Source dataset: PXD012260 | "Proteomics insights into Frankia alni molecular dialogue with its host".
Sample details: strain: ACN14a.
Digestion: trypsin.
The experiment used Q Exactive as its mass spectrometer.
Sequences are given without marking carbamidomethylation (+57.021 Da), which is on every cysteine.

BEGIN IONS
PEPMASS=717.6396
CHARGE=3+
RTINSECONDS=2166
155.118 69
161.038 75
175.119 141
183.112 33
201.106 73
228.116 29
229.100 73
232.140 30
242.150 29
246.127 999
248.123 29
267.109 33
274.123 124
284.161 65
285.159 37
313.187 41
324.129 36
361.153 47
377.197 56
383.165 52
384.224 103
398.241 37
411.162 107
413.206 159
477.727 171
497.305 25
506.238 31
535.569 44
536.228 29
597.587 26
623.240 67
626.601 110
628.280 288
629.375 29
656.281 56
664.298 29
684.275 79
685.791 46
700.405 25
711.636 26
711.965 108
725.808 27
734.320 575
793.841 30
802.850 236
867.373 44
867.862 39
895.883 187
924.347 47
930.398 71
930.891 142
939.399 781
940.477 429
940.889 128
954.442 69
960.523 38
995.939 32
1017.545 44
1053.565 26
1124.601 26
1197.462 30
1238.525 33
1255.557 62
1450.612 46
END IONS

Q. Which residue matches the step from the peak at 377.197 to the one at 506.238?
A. Difference 129.041, in line with glutamate (E) (residue mass 129.043).

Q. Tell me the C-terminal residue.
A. R = arginine.

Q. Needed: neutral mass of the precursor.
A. With 1.00728 as the proton mass, (m/z − 1.00728) × 3 = 2149.897 Da.

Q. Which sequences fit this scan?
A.
1. CISGEHPDWDEYREAMR: 99%

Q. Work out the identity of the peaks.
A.
175.12 → y1
377.20 → y3
506.24 → y4
413.21 → y6^2
954.44 → y7
477.73 → y7^2
1255.56 → y9
628.28 → y9^2
685.79 → y10^2
734.32 → y11^2
802.85 → y12^2
867.37 → y13^2
895.88 → y14^2
597.59 → y14^3
939.40 → y15^2
626.60 → y15^3
995.94 → y16^2
664.30 → y16^3
274.12 → b2
361.15 → b3
684.28 → b6
1197.46 → b10
1238.53 → y9-17
1450.61 → y11-17
725.81 → y11-17^2
793.84 → y12-18^2
930.40 → y15-18^2
930.89 → y15-17^2
246.13 → a2
656.28 → a6
711.64 → p-18^3
711.97 → p-17^3
267.11 → int EH
324.13 → int GEH
411.16 → int SGEH
536.23 → int HPDW